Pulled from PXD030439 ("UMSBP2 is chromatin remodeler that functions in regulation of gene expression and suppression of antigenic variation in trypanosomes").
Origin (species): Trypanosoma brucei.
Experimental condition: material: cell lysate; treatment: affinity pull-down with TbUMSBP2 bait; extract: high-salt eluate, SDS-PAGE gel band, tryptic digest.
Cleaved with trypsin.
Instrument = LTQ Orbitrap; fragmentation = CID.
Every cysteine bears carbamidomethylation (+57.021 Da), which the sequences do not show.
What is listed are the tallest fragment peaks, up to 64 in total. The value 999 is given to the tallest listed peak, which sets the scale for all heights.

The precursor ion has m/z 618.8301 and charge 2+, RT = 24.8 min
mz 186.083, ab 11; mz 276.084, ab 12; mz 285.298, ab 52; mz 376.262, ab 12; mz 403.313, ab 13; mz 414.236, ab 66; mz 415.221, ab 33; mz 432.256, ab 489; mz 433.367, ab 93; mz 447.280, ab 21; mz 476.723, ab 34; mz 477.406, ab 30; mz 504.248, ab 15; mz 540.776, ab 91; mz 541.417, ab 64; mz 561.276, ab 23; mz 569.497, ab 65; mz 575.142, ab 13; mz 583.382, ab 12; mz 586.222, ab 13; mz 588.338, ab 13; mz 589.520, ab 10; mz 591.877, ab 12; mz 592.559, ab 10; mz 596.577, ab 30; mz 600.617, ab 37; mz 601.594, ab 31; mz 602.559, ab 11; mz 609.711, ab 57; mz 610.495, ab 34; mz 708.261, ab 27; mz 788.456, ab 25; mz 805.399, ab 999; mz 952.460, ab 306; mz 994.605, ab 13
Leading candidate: VGKFPFNANSR, 90%
Modified residues: none | Molecular formula: C56H85N17O15 | Explained intensity: 74% | Bonds covered: 4 of 10 | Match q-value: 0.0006 | Taxon: Trypanosoma brucei | Order not shown by the fragments: V1-G2, P5-F6, N7-R11
Fragment ions: y7 805.40 | b4 432.26 | y8 952.46 | y9(2+) 540.78 | b4-H2O 414.24 | y8(2+) 476.72 | b4-NH3 415.22 | y5 561.28 | int NA 186.08